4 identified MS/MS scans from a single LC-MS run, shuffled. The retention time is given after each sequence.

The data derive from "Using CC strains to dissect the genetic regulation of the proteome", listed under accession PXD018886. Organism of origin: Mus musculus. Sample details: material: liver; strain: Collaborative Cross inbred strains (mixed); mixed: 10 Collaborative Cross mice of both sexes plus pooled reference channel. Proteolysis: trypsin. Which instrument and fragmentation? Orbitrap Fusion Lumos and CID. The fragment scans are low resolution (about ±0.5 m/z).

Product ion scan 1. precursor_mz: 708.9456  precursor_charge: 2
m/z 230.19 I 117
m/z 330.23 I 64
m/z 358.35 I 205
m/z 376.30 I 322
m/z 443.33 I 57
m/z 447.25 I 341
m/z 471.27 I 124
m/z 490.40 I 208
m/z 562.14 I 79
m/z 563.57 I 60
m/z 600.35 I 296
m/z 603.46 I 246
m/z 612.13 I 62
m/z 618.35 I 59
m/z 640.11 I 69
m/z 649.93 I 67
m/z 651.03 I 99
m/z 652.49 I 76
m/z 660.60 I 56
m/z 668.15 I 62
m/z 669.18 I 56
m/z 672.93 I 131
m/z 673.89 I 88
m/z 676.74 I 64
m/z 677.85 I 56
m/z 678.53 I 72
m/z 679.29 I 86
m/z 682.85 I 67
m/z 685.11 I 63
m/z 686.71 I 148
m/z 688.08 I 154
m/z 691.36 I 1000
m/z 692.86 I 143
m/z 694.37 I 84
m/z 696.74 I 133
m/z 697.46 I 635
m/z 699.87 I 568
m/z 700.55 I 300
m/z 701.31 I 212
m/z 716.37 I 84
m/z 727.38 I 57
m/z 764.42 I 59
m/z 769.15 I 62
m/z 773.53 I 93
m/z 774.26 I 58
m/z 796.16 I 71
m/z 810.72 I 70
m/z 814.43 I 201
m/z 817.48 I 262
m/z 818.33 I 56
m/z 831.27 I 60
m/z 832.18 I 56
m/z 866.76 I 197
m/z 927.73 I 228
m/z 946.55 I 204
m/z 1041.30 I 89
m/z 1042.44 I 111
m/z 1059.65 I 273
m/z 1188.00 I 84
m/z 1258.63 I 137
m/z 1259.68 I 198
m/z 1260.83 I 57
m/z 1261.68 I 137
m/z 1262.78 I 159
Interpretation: [+229.1629]-QLETILNK[+229.1629]
Certainty: very strong, 99%
Alternatives: none in contention
Annotated peaks: 330.23 is a1; 358.35 is b1 or y1-H2O; 376.30 is y1; 443.33 is a2; 471.27 is b2; 490.40 is y2; 600.35 is b3; 603.46 is y3; 699.87 is precursor-H2O(2+); 716.37 is y4; 814.43 is b5; 817.48 is y5; 818.33 is y5+i; 927.73 is b6; 946.55 is y6; 1059.65 is y7
Eluted at 57.8 min

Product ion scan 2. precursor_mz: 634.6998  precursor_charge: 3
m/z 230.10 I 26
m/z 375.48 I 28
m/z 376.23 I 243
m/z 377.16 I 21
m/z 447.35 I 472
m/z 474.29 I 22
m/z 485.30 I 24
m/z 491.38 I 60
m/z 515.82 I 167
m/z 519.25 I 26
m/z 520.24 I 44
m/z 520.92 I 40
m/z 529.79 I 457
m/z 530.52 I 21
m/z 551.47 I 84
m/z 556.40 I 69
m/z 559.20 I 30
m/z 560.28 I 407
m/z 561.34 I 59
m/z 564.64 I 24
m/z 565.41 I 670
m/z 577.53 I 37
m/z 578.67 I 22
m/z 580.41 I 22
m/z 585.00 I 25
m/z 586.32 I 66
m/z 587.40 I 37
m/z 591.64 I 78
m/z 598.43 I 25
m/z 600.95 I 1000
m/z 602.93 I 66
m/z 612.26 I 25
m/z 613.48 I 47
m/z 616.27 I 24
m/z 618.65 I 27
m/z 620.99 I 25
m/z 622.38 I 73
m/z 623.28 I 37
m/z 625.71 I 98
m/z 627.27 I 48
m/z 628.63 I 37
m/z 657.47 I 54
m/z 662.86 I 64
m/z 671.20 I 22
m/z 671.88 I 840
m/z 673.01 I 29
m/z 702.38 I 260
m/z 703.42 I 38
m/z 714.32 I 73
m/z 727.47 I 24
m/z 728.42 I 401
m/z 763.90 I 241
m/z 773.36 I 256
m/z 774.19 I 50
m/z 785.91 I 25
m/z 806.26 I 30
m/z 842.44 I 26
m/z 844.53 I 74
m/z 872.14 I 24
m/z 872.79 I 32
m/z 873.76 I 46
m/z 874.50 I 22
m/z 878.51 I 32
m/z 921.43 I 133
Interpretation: [+229.1629]-IFSTQDHAAAAIAK[+229.1629]
Certainty: very strong, 99%
Alternatives: none in contention
Annotated peaks: 376.23 is y1; 377.16 is y1+i; 447.35 is y2; 491.38 is y8(2+); 529.79 is b7(2+); 560.28 is y3; 561.34 is y3+i; 565.41 is b8(2+); 600.95 is b9(2+); 671.88 is b11(2+); 702.38 is y5; 703.42 is y5+i; 728.42 is b12(2+); 763.90 is b13(2+); 773.36 is y6; 774.19 is y6+i; 844.53 is y7; 921.43 is b6
Eluted at 37.3 min

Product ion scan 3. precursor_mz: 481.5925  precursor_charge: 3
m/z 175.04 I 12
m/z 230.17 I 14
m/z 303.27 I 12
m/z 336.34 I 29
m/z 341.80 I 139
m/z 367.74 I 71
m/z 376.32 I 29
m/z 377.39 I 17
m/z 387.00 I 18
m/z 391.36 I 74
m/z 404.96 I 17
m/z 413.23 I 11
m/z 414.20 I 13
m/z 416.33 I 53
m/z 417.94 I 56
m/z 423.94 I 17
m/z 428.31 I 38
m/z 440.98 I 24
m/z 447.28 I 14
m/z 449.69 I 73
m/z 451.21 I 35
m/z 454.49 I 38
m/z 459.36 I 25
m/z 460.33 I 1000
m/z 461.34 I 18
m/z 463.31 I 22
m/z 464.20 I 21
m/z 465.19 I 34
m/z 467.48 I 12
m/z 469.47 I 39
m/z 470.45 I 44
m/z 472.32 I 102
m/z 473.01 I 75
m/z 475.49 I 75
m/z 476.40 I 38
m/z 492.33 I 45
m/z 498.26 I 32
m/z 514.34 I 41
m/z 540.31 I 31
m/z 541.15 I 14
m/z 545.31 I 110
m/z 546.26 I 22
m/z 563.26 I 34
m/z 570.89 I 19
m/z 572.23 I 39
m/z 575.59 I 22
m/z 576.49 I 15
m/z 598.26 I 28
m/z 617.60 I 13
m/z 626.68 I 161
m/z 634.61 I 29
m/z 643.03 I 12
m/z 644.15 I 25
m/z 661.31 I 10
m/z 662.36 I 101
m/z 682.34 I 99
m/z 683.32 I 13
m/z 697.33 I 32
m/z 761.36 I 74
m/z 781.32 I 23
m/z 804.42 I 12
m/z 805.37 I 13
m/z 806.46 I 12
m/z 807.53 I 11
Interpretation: [+229.1629]-M[+15.9949]DAVVHEIQR
Certainty: very strong, 99%
Alternatives: none in contention
Annotated peaks: 341.80 is y5(2+); 391.36 is y6(2+); 416.33 is y3; 449.69 is b6(2+); 492.33 is b2; 514.34 is b7(2+); 545.31 is y4; 546.26 is y4+i; 563.26 is b3; 662.36 is b4; 682.34 is y5; 683.32 is y5+i; 761.36 is b5
Eluted at 12.1 min

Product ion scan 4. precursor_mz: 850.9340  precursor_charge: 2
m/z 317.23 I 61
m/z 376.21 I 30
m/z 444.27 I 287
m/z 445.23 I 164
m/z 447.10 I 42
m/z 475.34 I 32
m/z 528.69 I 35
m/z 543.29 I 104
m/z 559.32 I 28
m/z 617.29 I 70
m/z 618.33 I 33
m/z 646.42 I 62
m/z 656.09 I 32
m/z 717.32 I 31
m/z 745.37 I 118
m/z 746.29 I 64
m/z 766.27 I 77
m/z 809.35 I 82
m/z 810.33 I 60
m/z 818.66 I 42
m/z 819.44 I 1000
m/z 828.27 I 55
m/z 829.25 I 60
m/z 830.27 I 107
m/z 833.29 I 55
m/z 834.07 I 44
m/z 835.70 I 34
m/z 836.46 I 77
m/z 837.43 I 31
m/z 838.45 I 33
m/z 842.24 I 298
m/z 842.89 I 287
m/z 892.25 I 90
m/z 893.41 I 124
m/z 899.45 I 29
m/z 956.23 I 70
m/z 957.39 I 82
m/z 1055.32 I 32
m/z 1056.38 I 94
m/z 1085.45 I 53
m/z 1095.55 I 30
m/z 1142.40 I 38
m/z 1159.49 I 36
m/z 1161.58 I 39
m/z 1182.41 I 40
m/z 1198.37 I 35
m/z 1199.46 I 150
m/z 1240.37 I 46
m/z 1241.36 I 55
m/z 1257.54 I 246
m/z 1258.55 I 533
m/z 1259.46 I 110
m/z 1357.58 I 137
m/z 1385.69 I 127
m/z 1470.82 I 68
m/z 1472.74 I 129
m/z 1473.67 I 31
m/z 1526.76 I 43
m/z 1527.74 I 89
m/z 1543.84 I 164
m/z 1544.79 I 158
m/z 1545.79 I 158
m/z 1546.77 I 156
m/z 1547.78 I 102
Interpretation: [+229.1629]-SWNQFYSDVLGR
Certainty: very strong, 99%
Alternatives: none in contention
Annotated peaks: 317.23 is b1; 444.27 is y4; 475.34 is a2; 559.32 is y5; 617.29 is b3; 618.33 is b3+i; 646.42 is y6; 717.32 is a4; 745.37 is b4; 746.29 is b4+i; 809.35 is y7; 842.24 is precursor-H2O(2+); 842.89 is precursor-NH3(2+); 892.25 is b5; 1055.32 is b6; 1142.40 is b7; 1257.54 is b8; 1526.76 is b11
Eluted at 87.1 min